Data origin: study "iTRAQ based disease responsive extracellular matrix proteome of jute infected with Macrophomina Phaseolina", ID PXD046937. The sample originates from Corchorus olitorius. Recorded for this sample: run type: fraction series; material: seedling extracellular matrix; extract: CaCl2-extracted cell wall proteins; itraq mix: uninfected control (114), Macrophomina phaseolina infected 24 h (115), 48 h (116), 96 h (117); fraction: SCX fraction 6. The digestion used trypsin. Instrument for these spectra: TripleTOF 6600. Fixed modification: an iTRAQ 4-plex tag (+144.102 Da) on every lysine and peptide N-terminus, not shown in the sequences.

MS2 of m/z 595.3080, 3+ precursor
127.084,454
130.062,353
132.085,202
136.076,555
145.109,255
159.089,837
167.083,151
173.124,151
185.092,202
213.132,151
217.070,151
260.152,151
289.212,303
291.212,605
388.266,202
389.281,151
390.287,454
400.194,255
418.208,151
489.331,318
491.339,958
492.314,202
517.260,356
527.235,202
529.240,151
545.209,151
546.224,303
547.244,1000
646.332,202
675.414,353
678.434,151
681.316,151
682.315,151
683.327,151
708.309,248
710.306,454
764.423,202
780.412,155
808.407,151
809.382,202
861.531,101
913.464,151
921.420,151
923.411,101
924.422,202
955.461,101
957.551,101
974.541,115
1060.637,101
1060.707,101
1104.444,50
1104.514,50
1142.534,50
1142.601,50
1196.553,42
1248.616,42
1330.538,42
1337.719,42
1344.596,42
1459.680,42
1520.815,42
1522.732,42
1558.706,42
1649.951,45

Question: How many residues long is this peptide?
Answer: Number of residues: 14.

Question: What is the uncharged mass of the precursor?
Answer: Using (m/z − 1.00728) × 3, the mass is 1782.902 Da.

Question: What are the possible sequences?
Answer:
* DASEYVGGPSWTVK (prob. 99%)

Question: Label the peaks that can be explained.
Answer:
291.212	y1+ +K
390.287	y2+ +V
491.339	y3+ +T
764.423	y5+ +SW
418.208	b3+ +DAS
547.244	b4+ +E
710.306	b5+ +Y
809.382	b6+ +V
923.411	b8+ +GG
957.551	y8-H2O+
400.194	b3-H2O+
529.240	b4-H2O+
682.315	a5+
167.083	int(PS-H2O)
185.092	int(PS)
136.076	immonium Y
159.089	immonium W
145.109	cleaved tag

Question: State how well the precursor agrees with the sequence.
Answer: Error -0.6 ppm vs. calculated m/z 595.3083.

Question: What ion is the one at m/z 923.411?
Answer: m/z 923.411 is assigned as b8+, that is, the first 8 residues (DASEYVGG), charge 1+.

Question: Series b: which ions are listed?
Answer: b3, b4, b5, b6 and b8.